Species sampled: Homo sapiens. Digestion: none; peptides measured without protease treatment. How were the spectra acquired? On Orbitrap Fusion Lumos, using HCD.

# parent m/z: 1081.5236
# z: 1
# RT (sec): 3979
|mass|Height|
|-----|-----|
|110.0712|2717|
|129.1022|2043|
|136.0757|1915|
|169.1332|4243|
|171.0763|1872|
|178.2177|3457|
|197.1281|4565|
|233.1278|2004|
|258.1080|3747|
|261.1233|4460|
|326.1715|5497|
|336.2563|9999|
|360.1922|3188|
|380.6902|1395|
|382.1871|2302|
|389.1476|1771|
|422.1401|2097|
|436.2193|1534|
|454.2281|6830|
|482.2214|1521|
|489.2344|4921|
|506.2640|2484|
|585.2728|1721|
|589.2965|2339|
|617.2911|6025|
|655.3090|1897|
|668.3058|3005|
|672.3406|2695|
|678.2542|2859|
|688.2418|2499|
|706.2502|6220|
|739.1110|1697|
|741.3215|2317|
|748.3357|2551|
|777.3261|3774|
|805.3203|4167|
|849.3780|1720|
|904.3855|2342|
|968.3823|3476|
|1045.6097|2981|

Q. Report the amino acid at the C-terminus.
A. Residue: leucine or isoleucine (L/I).

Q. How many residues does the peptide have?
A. Residue count: 9.

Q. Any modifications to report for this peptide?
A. No modification to report.

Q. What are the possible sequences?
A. YPVEQMTTI - confident

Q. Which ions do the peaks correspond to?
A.
m/z 136.08: immonium Y
m/z 233.13: a2
m/z 261.12: b2
m/z 326.17: int(PVE)
m/z 360.19: b3
m/z 389.15: int(EQM)
m/z 454.23: int(PVEQ)
m/z 489.23: b4
m/z 585.27: int(PVEQM)
m/z 589.30: a5
m/z 617.29: b5
m/z 748.34: b6
m/z 849.38: b7